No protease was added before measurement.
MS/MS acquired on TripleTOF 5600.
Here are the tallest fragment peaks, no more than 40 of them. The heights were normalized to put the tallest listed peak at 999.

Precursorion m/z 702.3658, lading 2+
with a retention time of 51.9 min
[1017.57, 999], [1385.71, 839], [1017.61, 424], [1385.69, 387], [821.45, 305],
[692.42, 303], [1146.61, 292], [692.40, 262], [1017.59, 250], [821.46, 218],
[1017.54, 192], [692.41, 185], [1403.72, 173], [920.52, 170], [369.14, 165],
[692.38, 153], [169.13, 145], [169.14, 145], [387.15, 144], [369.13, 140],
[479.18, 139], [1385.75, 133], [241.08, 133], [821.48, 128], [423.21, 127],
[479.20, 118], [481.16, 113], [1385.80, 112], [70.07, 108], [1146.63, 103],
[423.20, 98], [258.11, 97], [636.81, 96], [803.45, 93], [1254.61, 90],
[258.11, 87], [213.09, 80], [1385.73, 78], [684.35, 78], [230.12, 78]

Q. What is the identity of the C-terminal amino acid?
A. L/I, leucine or isoleucine.

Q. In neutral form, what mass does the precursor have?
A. It is 1402.717 Da, since (m/z − 1.00728) × 2 gives that value.

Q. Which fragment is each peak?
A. 70.07 -> P immonium, 230.12 -> a2, 241.08 -> b2-17, 258.11 -> b2, 369.14 -> b3-18, 387.15 -> b3, 636.81 -> b11^2, 692.41 -> y6, 803.45 -> y7-18, 821.45 -> y7, 920.52 -> y8, 1017.57 -> y9, 1146.61 -> y10, 1254.61 -> b11-18

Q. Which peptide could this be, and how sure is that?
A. QEEPVEGFRVTL
Probability: 0.99

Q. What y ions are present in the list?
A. y6, y7, y8, y9 and y10.

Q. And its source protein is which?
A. Ubiquitin-conjugating enzyme E2 R1 (CDC34, P49427), residues 21 to 32.

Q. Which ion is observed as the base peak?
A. The signal at m/z 1017.57 is annotated y9: the last 9 residues (PVEGFRVTL), charge 1+.

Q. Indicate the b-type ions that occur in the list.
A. b2, b3 and b11.